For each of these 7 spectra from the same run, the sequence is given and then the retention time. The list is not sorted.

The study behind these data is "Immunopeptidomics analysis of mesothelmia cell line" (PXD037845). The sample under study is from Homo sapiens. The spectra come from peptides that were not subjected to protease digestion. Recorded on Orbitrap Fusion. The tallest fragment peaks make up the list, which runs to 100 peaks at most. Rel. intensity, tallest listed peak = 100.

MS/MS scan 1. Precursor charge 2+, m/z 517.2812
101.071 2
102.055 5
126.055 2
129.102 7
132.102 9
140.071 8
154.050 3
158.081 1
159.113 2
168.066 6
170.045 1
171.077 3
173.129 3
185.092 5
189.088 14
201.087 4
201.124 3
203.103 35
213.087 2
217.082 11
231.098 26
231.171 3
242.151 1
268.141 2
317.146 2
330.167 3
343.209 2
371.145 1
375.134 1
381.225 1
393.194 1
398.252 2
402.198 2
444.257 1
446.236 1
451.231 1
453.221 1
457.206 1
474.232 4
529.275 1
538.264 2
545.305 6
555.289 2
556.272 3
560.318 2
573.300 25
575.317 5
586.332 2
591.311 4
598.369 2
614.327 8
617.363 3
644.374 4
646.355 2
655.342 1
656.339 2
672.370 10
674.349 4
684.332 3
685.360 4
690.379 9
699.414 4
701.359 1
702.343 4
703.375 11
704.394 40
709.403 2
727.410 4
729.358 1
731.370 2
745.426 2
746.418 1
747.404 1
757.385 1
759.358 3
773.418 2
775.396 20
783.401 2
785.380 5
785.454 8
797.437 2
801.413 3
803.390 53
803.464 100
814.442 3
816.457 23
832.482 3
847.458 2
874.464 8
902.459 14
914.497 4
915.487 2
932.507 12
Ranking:
1. TEVSRTEVI | secure, 99%
Explained peaks: [(102.055, "immonium E"), (132.102, "y1"), (203.103, "a2"), (213.087, "b2-18"), (231.098, "b2"), (231.171, "y2"), (330.167, "b3"), (343.209, "int VSR"), (393.194, "b7-18^2"), (402.198, "b7^2"), (444.257, "int VSRT"), (474.232, "int SRTE"), (545.305, "a5"), (555.289, "b5-18"), (556.272, "b5-17"), (573.300, "b5"), (617.363, "y5"), (646.355, "a6"), (656.339, "b6-18"), (674.349, "b6"), (704.394, "y6"), (775.396, "a7"), (785.380, "b7-18"), (785.454, "y7-18"), (803.390, "b7"), (803.464, "y7"), (874.464, "a8"), (902.459, "b8"), (914.497, "y8-18"), (915.487, "y8-17"), (932.507, "y8")]
Retention time: 32.9 min

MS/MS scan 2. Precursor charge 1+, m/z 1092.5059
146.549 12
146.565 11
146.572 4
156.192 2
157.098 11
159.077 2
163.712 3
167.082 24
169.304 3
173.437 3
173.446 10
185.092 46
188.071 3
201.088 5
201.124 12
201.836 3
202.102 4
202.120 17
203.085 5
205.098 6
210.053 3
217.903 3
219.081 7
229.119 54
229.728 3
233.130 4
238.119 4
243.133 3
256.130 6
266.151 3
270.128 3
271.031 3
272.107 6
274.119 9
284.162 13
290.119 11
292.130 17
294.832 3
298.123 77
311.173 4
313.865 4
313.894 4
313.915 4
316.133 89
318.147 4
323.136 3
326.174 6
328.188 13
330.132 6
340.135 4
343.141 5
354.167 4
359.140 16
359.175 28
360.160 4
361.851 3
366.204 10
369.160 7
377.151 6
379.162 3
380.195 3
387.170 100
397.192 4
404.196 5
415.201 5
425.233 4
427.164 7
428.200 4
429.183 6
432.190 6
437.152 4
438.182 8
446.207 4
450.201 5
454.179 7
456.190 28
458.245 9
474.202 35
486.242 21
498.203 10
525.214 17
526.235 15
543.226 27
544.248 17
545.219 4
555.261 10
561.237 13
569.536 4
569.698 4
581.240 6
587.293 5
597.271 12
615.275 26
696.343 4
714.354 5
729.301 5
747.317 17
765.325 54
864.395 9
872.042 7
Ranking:
1. VEVPSMASSW | secure, 99%
Explained peaks: [(201.124, "a2"), (205.098, "y1"), (229.119, "b2"), (274.119, "y2-18"), (292.130, "y2"), (328.188, "b3"), (379.162, "y3"), (432.190, "y4-18"), (450.201, "y4"), (581.240, "y5"), (696.343, "b7-18"), (714.354, "b7"), (747.317, "y7-18"), (765.325, "y7"), (864.395, "y8")]
Retention time: 77.3 min

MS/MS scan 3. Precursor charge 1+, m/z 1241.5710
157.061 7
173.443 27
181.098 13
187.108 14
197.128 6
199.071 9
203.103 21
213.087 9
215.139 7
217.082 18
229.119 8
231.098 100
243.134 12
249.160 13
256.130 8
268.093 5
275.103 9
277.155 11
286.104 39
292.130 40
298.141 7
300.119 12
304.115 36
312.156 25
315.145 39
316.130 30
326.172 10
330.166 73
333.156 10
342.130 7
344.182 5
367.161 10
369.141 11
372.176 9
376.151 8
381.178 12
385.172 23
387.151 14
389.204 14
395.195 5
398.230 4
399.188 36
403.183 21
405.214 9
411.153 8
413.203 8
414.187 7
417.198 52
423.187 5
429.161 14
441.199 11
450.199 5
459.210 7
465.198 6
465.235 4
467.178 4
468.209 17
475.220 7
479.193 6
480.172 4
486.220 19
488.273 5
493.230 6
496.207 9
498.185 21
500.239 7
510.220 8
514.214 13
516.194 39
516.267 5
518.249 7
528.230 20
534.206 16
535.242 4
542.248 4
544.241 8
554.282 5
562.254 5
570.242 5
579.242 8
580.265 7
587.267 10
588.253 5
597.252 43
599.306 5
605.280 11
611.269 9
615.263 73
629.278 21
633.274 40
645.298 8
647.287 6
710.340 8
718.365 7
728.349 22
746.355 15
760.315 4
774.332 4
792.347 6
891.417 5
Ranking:
1. TEVSSEIYQW | secure, 99%
Explained peaks: [(203.103, "a2"), (231.098, "b2"), (286.104, "int SSE-18"), (304.115, "int SSE"), (315.145, "y2-18"), (330.166, "b3"), (333.156, "y2"), (389.204, "a4"), (403.183, "int EVSS"), (405.214, "int IYQ"), (417.198, "b4"), (486.220, "b5-18"), (493.230, "int SEIY"), (605.280, "a6"), (615.263, "b6-18"), (633.274, "b6"), (718.365, "a7"), (728.349, "b7-18"), (746.355, "b7"), (891.417, "b8-18")]
Retention time: 77.1 min

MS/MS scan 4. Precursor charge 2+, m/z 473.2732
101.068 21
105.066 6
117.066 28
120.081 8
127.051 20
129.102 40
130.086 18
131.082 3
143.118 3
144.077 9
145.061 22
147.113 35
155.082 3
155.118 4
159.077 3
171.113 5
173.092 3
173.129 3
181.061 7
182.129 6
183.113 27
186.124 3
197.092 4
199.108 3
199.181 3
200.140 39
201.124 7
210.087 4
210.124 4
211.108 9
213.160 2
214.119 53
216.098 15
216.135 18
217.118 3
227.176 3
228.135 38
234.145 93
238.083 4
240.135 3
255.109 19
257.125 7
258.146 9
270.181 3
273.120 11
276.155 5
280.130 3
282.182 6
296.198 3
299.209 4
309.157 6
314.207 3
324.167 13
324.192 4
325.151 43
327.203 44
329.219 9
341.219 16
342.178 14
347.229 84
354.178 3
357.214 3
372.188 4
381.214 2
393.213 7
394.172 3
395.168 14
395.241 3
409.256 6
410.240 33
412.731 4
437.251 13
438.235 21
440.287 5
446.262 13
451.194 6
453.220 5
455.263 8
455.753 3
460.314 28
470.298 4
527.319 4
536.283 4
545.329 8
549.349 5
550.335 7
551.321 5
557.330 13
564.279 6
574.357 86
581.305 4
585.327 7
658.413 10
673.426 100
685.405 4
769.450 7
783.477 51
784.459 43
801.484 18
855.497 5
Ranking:
1. GSQVNILSK | secure, 99%
Explained peaks: [(117.066, "a2"), (127.051, "b2-18"), (129.102, "y1-18"), (130.086, "y1-17"), (145.061, "b2"), (147.113, "y1"), (173.129, "int LS-28"), (183.113, "int LS-18"), (186.124, "int VN-28"), (199.181, "int IL-28"), (200.140, "int QV-28"), (201.124, "int LS"), (214.119, "int VN"), (216.098, "int SQ"), (216.135, "y2-18"), (217.118, "y2-17"), (227.176, "int IL"), (228.135, "int QV"), (234.145, "y2"), (255.109, "b3-18"), (273.120, "b3"), (296.198, "int ILS-18"), (314.207, "int ILS"), (327.203, "int VNI"), (329.219, "y3-18"), (341.219, "int NIL"), (342.178, "int QVN"), (347.229, "y3"), (354.178, "b4-18"), (372.188, "b4"), (440.287, "int VNIL"), (455.263, "int QVNI"), (460.314, "y4"), (557.330, "y5-17"), (574.357, "y5"), (581.305, "b6-18"), (673.426, "y6"), (783.477, "y7-18"), (784.459, "y7-17"), (801.484, "y7")]
Retention time: 32.1 min

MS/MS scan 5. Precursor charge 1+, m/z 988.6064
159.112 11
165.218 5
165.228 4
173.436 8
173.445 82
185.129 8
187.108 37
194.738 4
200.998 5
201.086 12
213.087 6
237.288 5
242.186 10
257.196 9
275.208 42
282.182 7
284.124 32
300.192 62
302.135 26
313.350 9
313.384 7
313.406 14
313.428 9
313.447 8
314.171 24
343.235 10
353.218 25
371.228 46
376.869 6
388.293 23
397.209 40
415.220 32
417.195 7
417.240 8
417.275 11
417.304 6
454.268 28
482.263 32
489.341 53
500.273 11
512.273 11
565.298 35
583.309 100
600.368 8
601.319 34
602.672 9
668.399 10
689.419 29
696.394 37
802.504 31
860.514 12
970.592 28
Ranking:
1. SVLAETIKK | secure, 99%
Explained peaks: [(159.112, "a2"), (185.129, "int LA"), (187.108, "b2"), (201.086, "int AE"), (242.186, "int IK"), (257.196, "y2-18"), (275.208, "y2"), (284.124, "int AET-18"), (300.192, "b3"), (302.135, "int AET"), (314.171, "int LAE"), (343.235, "a4"), (353.218, "b4-18"), (371.228, "b4"), (388.293, "y3"), (415.220, "int LAET"), (482.263, "b5-18"), (489.341, "y4"), (500.273, "b5"), (583.309, "b6-18"), (600.368, "y5-18"), (601.319, "b6"), (689.419, "y6"), (696.394, "b7-18"), (802.504, "y7"), (970.592, "precursor-18")]
Retention time: 26.7 min

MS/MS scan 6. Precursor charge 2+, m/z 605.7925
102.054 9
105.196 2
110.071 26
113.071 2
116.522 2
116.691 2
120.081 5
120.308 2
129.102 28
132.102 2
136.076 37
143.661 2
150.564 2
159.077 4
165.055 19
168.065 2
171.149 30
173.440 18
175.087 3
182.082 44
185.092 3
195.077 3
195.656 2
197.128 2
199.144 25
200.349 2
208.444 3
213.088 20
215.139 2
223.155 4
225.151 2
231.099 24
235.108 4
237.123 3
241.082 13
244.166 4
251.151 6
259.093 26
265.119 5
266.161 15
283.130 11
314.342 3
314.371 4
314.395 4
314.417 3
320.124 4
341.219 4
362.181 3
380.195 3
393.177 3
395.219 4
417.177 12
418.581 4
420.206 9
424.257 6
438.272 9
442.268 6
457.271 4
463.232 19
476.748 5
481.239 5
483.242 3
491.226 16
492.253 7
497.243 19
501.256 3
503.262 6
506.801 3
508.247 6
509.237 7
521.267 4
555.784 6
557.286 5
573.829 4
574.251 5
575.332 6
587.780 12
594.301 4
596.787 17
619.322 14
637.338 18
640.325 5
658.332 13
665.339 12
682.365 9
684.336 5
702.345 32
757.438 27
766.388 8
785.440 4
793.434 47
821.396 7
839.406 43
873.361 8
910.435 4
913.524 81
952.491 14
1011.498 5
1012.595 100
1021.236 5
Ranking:
1. EEIHKFSGTY | secure, 99%
Explained peaks: [(102.054, "a1"), (110.071, "immonium H"), (120.081, "immonium F"), (136.076, "immonium Y"), (182.082, "y1"), (231.099, "a2"), (241.082, "b2-18"), (259.093, "b2"), (265.119, "y2-18"), (283.130, "y2"), (362.181, "int EIH-18"), (380.195, "int EIH"), (393.177, "int FSGT"), (420.206, "y7^2"), (476.748, "y8^2"), (481.239, "a4"), (491.226, "b4-18"), (509.237, "b4"), (574.251, "y5"), (596.787, "precursor-18^2"), (619.322, "b5-18"), (637.338, "b5"), (684.336, "y6-18"), (702.345, "y6"), (766.388, "b6-18"), (821.396, "y7-18"), (839.406, "y7"), (910.435, "b8-18"), (952.491, "y8"), (1011.498, "b9-18")]
Apparently also in the isolation window: VVVGVYRPPPK (2+, m/z 605.87): b2 199.144, y2 244.166, y3 341.219, y4 438.272, y6 757.438, y8 913.524, y9 1012.595
Retention time: 34.2 min

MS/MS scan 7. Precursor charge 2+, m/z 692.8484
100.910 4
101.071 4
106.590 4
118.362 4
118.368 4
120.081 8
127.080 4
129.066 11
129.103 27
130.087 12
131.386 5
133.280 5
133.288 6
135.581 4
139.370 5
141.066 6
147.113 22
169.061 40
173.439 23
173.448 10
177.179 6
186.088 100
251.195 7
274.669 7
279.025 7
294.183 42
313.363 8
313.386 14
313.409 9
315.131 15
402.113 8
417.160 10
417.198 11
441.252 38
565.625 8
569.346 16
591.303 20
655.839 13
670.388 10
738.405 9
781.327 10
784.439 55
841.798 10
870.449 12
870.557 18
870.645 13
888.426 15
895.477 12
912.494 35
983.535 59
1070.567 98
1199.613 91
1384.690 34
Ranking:
1. GQESAQNTKFFK | secure, 99%
Explained peaks: [(101.071, "immonium Q"), (120.081, "immonium F"), (129.103, "y1-18"), (130.087, "y1-17"), (147.113, "y1"), (169.061, "b2-17"), (186.088, "b2"), (294.183, "y2"), (315.131, "b3"), (441.252, "y3"), (569.346, "y4"), (591.303, "y10-18^2"), (670.388, "y5"), (784.439, "y6"), (895.477, "y7-17"), (912.494, "y7"), (983.535, "y8"), (1070.567, "y9"), (1199.613, "y10"), (1384.690, "precursor")]
Retention time: 26.8 min